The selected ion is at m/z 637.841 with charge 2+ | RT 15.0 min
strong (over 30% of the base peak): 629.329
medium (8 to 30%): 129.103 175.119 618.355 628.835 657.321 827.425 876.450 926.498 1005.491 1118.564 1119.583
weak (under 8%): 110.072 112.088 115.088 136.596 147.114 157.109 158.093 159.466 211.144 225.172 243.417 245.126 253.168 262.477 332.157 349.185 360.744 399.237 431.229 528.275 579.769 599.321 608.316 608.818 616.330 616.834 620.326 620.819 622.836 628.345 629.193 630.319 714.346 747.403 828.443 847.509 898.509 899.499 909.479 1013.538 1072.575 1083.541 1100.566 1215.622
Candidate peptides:
* RLEEEGLVSSR (99%)
Mods: none
Elemental formula: C52H91N17O20
Intensity explained: 74%
Protein: PadR family transcriptional regulator (GFC01_01065, A0A6N7IMQ6)
What each peak is:
ion	m/z
R-NH3 immonium	112.088
y1-H2O	157.109
y1-NH3	158.093
y1	175.119
y2-NH3	245.126
b2-NH3	253.168
y3-NH3	332.157
y3	349.185
b3	399.237
y4-NH3	431.229
b4	528.275
y6	618.355
p-H2O^2	628.835
p-NH3^2	629.329
b5	657.321
b6	714.346
y7	747.403
b7	827.425
y8	876.450
a8	898.509
b8-NH3	909.479
b8	926.498
y9	1005.491
b9	1013.538
a10	1072.575
b10-NH3	1083.541
b10	1100.566
y10	1118.564

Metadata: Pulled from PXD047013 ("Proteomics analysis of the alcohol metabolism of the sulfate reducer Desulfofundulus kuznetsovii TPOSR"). Source organism: Desulfofundulus sp. TPOSR. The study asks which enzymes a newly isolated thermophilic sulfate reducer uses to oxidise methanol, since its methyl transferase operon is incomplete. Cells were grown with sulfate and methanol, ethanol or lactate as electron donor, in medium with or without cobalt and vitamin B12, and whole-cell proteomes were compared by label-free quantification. Cell pellets sonicated in Tris-HCl, reduced (DTT), denatured (urea), alkylated (acrylamide), protein aggregation capture on magnetic beads, trypsin digestion, C8 cleanup; nanoLC C18 50 min gradient, Orbitrap Exploris 480 MS/MS, label-free quantification. Sample conditions: strain: TPOSR (DSM 110707); genome: GCF_011393055.1; material: cells; treatment: lactate (20 mM) as electron donor; time: mid-exponential phase. The protease here was trypsin. Instrument: Orbitrap Exploris 480 (fragmentation by HCD).